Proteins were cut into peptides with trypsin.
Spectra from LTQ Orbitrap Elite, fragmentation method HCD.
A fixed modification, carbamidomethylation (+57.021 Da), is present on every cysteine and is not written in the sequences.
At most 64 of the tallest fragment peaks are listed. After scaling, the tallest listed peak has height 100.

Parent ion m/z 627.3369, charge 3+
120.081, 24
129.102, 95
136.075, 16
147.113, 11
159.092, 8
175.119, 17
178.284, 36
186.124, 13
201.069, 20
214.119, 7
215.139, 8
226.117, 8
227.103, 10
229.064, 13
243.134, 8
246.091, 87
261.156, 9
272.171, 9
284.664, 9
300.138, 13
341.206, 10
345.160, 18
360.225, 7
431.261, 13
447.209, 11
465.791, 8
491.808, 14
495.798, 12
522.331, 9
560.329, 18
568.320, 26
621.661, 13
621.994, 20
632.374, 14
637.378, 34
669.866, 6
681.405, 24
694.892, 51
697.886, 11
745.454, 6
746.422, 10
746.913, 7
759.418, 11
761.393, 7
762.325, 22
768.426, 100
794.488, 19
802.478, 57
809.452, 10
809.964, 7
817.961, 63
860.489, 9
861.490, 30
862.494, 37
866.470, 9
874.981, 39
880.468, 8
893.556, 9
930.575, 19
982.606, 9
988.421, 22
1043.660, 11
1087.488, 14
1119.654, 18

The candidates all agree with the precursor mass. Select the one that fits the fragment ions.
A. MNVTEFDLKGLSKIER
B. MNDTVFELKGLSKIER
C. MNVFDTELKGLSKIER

Answer: C (MNVFDTELKGLSKIER).

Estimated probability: 99%
Explained peaks: 175.119 y1+; 632.374 y5+; 745.454 y6+; 802.478 y7+; 930.575 y8+; 465.791 y8++; 1043.660 y9+; 522.331 y9++; 637.378 y11++; 694.892 y12++; 768.426 y13++; 817.961 y14++; 874.981 y15++; 246.091 b2+; 345.160 b3+; 759.418 y13-H2O++; 809.452 y14-NH3++; 866.470 y15-NH3++; 229.064 b2-NH3+; 621.661 prec-NH3+++; 186.124 internal KG; 214.119 internal NV; 215.139 internal EL-CO; 243.134 internal EL; 120.081 immonium F; 621.994 prec-NH3+++ M+1
Probably co-isolated: KWDTCAPEVILHAVGGK [z=3] - 147.113 y1+; 261.156 y3+; 360.225 y4+; 431.261 y5+; 568.320 y6+; 681.405 y7+; 762.325 b6+; 794.488 y8+; 893.556 y9+; 988.421 b8+; 1087.488 b9+; 1119.654 y11+